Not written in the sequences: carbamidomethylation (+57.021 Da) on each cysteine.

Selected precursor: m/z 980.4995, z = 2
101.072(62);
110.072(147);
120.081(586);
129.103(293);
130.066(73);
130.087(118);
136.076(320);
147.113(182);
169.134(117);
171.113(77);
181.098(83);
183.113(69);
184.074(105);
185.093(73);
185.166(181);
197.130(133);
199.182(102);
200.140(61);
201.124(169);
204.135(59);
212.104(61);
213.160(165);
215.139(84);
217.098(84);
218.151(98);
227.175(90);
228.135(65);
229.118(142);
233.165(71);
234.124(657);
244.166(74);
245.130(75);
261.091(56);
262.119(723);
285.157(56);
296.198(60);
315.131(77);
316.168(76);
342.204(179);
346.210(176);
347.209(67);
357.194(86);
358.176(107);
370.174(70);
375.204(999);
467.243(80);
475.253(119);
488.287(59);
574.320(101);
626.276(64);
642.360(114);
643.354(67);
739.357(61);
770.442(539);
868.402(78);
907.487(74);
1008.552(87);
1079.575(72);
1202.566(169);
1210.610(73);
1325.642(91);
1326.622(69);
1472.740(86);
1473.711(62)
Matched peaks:
- 375.204: b3
- 262.119: b2
- 234.124: a2
- 120.081: immonium F
- 770.442: y8
- 129.103: y1-H2O
- 147.113: y1
- 346.210: y4
- 201.124: y2-NH3
- 110.072: immonium H
- 229.118: int VE
- 197.130: int PV
- 475.253: y5
- 130.087: y1-NH3
- 169.134: int PV-CO
- 358.176: b3-NH3
- 199.182: int LL-CO
- 574.320: y6
- 218.151: y2
- 1325.642: y13
- 227.175: int LL
- 1008.552: y10
- 1472.740: y14
- 357.194: b3-H2O
- 907.487: y9
- 1210.610: y12
- 1079.575: y11
- 347.209: a3
- 200.140: y2-H2O
- 296.198: int PVV
- 488.287: b4
Sequences that fit:
1) NFLLFDMATHPVVEGAAK [99%]
Chemical formula: C90H138N22O25S | Calculated mass: 1958.9924 Da | Mass error: -4.1 ppm | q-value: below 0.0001 | Protein: Vacuolar protein sorting-associated protein 74 (NCU06091, Q7S481) | Location: 202-219 | Organism: Neurospora crassa | Observed mass: 1958.984 Da | Order not fixed by the main ion series: N1-F2, P11-V12, G15-A16

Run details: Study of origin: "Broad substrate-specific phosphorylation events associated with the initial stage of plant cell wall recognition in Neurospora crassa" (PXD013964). Sample origin: Neurospora crassa. The sample: strain: FGSC 2489; genotype: wild type; medium: Vogel's salts, pre-grown on 2% sucrose; treatment: cellobiose; dose: 0.5%; time: 2 minute. Digestion enzyme: trypsin. Spectra from Q Exactive.